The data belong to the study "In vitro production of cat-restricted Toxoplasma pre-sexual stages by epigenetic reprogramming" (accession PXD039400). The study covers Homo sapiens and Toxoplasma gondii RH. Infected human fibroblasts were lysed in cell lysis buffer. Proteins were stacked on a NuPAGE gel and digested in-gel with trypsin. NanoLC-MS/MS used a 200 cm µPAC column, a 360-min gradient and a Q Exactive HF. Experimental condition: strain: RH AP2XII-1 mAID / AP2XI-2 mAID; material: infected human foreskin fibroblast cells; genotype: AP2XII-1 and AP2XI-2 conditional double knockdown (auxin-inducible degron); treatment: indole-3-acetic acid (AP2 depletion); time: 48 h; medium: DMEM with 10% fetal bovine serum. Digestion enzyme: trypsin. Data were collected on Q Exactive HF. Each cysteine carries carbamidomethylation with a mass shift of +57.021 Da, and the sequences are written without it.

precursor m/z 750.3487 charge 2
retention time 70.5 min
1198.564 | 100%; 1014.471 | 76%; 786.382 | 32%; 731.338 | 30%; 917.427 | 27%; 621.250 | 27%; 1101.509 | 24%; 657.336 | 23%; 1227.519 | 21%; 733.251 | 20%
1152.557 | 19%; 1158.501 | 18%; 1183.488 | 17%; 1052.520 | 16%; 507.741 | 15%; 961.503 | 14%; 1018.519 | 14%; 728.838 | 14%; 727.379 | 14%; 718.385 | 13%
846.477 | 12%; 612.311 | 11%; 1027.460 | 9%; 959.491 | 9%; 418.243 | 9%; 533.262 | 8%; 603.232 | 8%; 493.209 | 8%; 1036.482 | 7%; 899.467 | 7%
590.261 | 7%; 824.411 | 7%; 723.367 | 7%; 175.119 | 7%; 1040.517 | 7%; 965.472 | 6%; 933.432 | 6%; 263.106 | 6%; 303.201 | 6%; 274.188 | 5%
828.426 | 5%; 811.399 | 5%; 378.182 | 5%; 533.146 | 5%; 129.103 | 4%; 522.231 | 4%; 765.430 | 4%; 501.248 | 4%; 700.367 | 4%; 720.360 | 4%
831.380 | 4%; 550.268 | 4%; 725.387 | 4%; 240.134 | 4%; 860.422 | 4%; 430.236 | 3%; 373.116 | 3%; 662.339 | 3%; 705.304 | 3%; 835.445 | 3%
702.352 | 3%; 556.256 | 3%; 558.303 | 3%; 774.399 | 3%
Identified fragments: {"1198.564": "y_10", "1014.471": "y_8", "786.382": "y_6", "917.427": "y_7", "1101.509": "y_9", "657.336": "y_5", "507.741": "y_8++", "175.119": "y_1", "501.248": "y_3"}
Possible peptides:
  ATEPSPMEGVYYR (99%)
Modifications: none
Molecular formula: C66H98N16O22S
Calculated monoisotopic mass: 1498.6762 Da
Mass error: +4.4 ppm
Explained intensity: 40%
Cleavages seen: 8 of 12
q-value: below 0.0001
Protein match: AP2 domain transcription factor AP2VIII-2 (BN1205_022535, V4Z6Q7)
Protein positions: 490-502
Organism: Toxoplasma gondii
Observed mass: 1498.683 Da
Residues whose order the peaks leave open: A1-E3, G9-V10